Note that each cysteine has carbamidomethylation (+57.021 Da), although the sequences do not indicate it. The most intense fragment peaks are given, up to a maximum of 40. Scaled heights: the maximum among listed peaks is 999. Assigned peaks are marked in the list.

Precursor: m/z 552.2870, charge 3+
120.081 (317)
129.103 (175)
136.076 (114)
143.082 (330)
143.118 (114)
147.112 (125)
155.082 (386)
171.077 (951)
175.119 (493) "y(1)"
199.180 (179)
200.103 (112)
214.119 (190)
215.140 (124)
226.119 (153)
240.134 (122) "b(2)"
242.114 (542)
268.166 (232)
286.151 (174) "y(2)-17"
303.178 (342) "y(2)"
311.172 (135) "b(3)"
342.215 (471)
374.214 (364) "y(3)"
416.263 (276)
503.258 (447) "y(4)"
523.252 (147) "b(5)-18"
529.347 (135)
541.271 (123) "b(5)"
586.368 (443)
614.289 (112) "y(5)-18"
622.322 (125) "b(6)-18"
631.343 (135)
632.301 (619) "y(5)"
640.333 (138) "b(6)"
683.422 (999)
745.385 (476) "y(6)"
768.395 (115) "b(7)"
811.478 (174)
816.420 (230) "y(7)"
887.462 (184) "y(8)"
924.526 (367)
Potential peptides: {"[-17.0265]-QKAETVQAALEEAQR": "99%"}
Modified residues: cyclisation to pyroglutamate on the N-terminus
Theoretical neutral mass: 1653.8322 Da
Residues whose order the peaks leave open: Q1-K2, E4-T5

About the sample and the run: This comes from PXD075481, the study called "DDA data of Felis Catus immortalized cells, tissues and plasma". The sample originates from Felis catus. Resource study building a PeptideAtlas of the domestic cat proteome from immortalized feline cell lines, several tissues and serum using DDA proteomics. Tissues come from a single healthy cat, acquired as technical replicate runs; the aim is identification coverage, not comparison between groups. The sample: material: brain tissue; health: healthy. Proteins were cut into peptides with trypsin. Recorded with HCD fragmentation (instrument: Q Exactive HF).